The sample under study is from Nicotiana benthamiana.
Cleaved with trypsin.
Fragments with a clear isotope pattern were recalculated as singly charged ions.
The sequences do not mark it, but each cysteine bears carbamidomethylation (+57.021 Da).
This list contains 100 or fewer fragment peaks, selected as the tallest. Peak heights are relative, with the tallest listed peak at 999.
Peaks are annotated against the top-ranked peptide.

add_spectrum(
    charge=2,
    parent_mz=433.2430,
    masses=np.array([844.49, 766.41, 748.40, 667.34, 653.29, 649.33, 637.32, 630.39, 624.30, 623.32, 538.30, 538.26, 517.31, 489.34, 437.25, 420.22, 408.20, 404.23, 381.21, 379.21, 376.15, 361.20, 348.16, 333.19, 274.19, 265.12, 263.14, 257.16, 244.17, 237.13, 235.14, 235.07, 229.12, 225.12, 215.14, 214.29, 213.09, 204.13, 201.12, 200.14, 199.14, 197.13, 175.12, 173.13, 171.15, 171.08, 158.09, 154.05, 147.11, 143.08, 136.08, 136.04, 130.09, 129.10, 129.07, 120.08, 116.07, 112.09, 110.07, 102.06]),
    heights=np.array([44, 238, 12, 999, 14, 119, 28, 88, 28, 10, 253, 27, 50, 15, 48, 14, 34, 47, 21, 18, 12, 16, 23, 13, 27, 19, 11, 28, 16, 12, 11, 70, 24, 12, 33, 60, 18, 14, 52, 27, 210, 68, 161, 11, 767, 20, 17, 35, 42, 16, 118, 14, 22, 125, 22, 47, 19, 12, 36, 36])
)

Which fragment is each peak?
175.12 → y1
274.19 → y2
437.25 → y3
538.30 → y4
667.34 → y5
766.41 → y6
199.14 → b2
158.09 → y1-NH3
257.16 → y2-NH3
420.22 → y3-NH3
649.33 → y5-H2O
748.40 → y6-H2O
171.15 → a2
201.12 → internal VE-CO
229.12 → internal VE
235.14 → internal YV-CO
263.14 → internal YV
265.12 → internal TY
102.06 → Imm-E
112.09 → Imm-R-NH3
136.08 → Imm-Y

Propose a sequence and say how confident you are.
VVETYVR
Confidence: 99%
Lower-ranked matches: none in contention